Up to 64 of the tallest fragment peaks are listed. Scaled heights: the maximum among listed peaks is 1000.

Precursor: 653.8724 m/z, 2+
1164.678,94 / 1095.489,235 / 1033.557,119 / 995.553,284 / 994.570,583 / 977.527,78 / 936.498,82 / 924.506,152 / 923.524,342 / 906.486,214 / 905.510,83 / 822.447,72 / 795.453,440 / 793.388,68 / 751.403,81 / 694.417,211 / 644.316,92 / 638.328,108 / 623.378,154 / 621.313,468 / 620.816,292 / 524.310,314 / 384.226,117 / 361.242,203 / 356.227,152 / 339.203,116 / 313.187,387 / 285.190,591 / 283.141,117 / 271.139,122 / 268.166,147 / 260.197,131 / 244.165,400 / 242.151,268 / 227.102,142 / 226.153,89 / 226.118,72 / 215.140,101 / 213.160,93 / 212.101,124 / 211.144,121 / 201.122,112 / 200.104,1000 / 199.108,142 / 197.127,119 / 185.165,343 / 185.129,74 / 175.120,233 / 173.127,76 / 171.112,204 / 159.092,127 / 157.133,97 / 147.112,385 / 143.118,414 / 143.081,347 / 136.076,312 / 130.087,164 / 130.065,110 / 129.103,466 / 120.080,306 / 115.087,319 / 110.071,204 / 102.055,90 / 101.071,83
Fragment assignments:
y1 +K	147.112
y2 +L	260.197
y3 +T	361.242
y4 +Y	524.310
y5 +V	623.378
y6 +A	694.417
y7 +T	795.453
y8 +Q	923.524
y9 +A	994.570
y11 +GL	1164.678
b2 +AA	143.081
b3 +G	200.104
b4 +L	313.187
b5 +A	384.226
y1-H2O	129.103
y1-NH3	130.087
y6-NH3²⁺	339.203
y8-H2O	905.510
y8-NH3	906.486
y9-NH3	977.527
a2	115.087
a4	285.190
a5	356.227
internal GL-CO	143.118
internal LA-CO	157.133
internal GL	171.112
internal LA	185.129
internal TL-H2O	197.127
internal TL	215.140
internal AGL	242.151
Q immonium	101.071
Y immonium	136.076
ID: AAGLAQTAVYTLK
Assignment confidence: 99%
Mods: none | Theoretical neutral mass: 1305.7293 Da | Share of listed intensity explained: 62% | Bond coverage: 11 of 12 | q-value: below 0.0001 | Measured neutral mass: 1305.730 Da | Residues whose order the peaks leave open: none

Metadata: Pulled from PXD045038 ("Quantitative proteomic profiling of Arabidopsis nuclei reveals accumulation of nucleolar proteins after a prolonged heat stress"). The sample was obtained from Arabidopsis thaliana. Sample details: strain: Col-0; material: seedling nuclei; time: 15-day-old seedlings; medium: MS medium with 1% sucrose; extract: nuclear protein extract. Digested with trypsin. The spectra were recorded on Q Exactive Plus.